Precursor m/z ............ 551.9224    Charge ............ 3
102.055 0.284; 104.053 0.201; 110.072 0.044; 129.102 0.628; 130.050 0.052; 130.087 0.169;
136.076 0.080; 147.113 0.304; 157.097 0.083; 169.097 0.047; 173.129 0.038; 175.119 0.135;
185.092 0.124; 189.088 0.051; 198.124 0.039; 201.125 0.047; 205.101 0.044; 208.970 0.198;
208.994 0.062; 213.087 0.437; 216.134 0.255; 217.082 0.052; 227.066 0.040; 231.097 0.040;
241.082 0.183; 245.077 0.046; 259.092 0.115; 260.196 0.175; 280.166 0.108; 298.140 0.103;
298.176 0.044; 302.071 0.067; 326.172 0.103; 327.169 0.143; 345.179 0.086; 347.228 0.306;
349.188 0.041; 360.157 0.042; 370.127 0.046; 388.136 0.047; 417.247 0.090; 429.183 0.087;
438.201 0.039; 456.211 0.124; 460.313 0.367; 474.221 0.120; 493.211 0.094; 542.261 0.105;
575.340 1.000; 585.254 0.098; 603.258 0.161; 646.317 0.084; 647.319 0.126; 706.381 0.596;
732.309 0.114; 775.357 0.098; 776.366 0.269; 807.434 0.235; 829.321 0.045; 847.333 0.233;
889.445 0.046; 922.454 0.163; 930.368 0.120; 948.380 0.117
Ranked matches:
1. SKEEEEDTMDLSIK	99%
Formula: C67H112N16O30S; Precursor error: +0.2 ppm; Share of listed intensity explained: 72%; Cleavages seen: 12 of 13; Residues the ladder does not order: S1-K2
Explained peaks:
102.055  imm E
104.053  imm M
129.102  y1-H2O+
130.087  y1-NH3+
147.113  y1+
173.129  LS-CO internal
189.088  DT-CO internal
198.124  b2-H2O+
201.125  LS internal
216.134  b2+
217.082  DT internal
227.066  ED-H2O internal
231.097  EE-CO internal
241.082  EE-H2O internal
245.077  ED internal
259.092  EE internal
260.196  y2+
327.169  b3-H2O+
345.179  b3+
347.228  y3+
360.157  MDL internal
370.127  EEE-H2O internal
388.136  EEE internal
456.211  b4-H2O+
460.313  y4+
474.221  b4+
575.340  y5+
585.254  b5-H2O+
603.258  b5+
706.381  y6+
732.309  b6+
775.357  y13-NH3++
807.434  y7+
829.321  b7-H2O+
847.333  b7+
922.454  y8+
930.368  b8-H2O+
948.380  b8+

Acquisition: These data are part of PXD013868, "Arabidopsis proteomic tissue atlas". Species: Arabidopsis thaliana. The sample: strain: Columbia-0; genotype: wild type. Enzyme used for proteolysis: trypsin. Peptides were fragmented with HCD and the spectra were recorded on Q Exactive HF.